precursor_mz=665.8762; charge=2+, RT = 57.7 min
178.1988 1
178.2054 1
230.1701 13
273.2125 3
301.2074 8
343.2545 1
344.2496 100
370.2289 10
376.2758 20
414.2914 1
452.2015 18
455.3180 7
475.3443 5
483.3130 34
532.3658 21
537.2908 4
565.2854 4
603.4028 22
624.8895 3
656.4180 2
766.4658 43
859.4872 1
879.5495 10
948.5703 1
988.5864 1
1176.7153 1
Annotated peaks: y(1) +K[TMT6plex] 376.2758; y(2) +V 475.3443; y(3) +G 532.3658; y(4) +A 603.4028; y(5) +Y 766.4658; y(6) +L 879.5495; b(1) +[TMT6plex]-A 301.2074; b(2) +C[Trioxidation] 452.2015; b(3) +L 565.2854; a(1) 273.2125; a(3) 537.2908; tag ion 230.1701
Ranked matches:
1. [TMT6plex]-AC[Trioxidation]LYAGVK[TMT6plex]: high, 90%
Molecular formula: C53[13C]8H101N11[15N]2O17S
Precursor mass error: +0.8 ppm
Bond coverage: 7 of 7

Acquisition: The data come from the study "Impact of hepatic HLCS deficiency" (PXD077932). Sample: Mus musculus. Conditions of this sample: run type: fraction series; material: liver; genotype: Hlcs floxed; time: 24 h fasted; tmt mix: eGFP-injected control and iCre-injected Hlcs liver knockout; fraction: 7. Digestion: trypsin. Instrument: Orbitrap Fusion Lumos (fragmentation by HCD).